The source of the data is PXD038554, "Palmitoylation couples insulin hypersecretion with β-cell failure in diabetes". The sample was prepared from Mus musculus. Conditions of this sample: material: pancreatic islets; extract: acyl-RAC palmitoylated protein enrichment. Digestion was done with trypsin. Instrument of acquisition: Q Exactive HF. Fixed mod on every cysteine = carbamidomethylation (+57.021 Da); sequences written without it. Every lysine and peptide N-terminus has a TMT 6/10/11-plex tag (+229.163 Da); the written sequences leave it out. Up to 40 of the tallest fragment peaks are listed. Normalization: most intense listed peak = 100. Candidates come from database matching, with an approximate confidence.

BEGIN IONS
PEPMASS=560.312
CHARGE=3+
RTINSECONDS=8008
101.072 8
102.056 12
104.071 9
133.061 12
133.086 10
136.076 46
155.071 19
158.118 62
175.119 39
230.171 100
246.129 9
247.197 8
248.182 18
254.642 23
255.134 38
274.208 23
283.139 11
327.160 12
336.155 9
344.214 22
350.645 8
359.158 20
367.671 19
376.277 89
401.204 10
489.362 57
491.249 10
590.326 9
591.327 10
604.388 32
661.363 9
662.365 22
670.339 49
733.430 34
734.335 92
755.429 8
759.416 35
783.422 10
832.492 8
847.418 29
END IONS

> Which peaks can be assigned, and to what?
- 376.277: y1 +K
- 489.362: y2 +L
- 604.388: y3 +D
- 733.430: y4 +E
- 832.492: y5 +V
- 344.214: b1 +N
- 491.249: b2 +M[Oxidation]
- 734.335: b4 +QD
- 847.418: b5 +L
- 670.339: b4-64
- 783.422: b5-64
- 101.072: imm Q
- 102.056: imm E
- 230.171: whole tag

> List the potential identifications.
NM[Oxidation]QDLVEDLK (99%)

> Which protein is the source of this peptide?
Keratin, type II cytoskeletal 6B (KRT6B, P04259, Homo sapiens), residues 241 to 250.